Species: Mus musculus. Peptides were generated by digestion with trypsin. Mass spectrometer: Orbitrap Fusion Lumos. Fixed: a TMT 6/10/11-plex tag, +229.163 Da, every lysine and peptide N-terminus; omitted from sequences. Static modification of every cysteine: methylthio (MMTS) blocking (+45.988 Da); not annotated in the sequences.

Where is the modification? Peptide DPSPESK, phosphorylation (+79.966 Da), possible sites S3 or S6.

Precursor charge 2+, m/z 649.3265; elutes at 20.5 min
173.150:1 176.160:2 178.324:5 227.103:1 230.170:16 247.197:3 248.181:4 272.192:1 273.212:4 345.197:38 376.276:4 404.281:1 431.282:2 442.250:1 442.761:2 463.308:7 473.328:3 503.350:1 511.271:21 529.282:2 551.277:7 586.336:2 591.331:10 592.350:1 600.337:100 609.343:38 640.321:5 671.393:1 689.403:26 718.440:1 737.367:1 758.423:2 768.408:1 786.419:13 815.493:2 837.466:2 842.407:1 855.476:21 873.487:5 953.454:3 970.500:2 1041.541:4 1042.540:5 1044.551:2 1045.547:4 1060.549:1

Site assignment: S3 (DPS[Phospho]PESK). y2 at 463.308, y3 at 592.350 and y4 at 689.403: consistent with S3, not with S6.

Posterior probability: 0.99
Matched peaks: 227.103 is internal-PE | 230.170 is whole tag | 345.197 is b1 | 376.276 is y1 | 442.250 is b2 | 463.308 is y2 | 511.271 is b3-H3PO4 | 592.350 is y3 | 600.337 is parent-H3PO4++ | 640.321 is parent-H2O++ | 671.393 is y4-H2O | 689.403 is y4 | 737.367 is b5-H3PO4 | 758.423 is y5-H3PO4 | 855.476 is y6-H3PO4 | 953.454 is y6